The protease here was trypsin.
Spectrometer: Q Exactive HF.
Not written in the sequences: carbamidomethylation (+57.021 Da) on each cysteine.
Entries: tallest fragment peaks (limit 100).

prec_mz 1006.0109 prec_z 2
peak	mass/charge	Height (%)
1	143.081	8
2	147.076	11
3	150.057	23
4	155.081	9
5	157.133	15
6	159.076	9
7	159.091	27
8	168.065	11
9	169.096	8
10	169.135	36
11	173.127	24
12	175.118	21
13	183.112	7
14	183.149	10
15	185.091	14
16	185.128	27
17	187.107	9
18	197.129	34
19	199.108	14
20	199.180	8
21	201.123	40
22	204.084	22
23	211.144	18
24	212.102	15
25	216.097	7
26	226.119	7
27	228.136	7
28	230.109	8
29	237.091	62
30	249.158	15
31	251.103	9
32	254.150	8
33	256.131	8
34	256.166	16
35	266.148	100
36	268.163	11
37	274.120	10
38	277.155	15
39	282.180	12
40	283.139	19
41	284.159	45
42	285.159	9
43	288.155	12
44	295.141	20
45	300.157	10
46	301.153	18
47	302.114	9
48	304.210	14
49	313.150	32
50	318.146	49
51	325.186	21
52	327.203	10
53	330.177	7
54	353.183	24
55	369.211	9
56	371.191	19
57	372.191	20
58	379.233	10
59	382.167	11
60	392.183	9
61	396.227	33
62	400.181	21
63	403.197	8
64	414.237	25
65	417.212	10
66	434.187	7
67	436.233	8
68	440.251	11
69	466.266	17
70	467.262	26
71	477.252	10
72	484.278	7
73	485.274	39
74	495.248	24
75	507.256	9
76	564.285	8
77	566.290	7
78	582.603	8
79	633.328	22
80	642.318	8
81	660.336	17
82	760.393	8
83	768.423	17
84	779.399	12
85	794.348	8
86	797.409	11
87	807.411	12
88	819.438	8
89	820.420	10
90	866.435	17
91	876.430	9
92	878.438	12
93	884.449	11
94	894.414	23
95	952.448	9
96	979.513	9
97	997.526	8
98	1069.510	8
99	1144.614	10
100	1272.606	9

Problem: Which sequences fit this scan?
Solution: ALASAAPSQSIFFSPVSISM - 99%

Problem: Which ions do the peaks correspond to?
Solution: y1 +M = 150.057 | y2 +S = 237.091 | y6 = 633.328 | b2 +AL = 185.128 | b3 +A = 256.166 | b5 +SA = 414.237 | b6 +A = 485.274 | b9 +PSQ = 797.409 | b10 +S = 884.449 | b11 +I = 997.526 | b12 +F = 1144.614 | b4-H2O = 325.186 | b5-H2O = 396.227 | b6-H2O = 467.262 | b9-H2O = 779.399 | b10-H2O = 866.435 | b11-H2O = 979.513 | a2 = 157.133 | APS internal = 256.131 | SPV-H2O internal = 266.148 | SPV internal = 284.159 | SIS internal = 288.155 | PSQ-H2O internal = 295.141 | ASAA internal = 301.153 | PSQ internal = 313.150 | SPVS internal = 371.191 | PSQS internal = 400.181 | PVSIS internal = 484.278 | PSQSIF internal = 660.336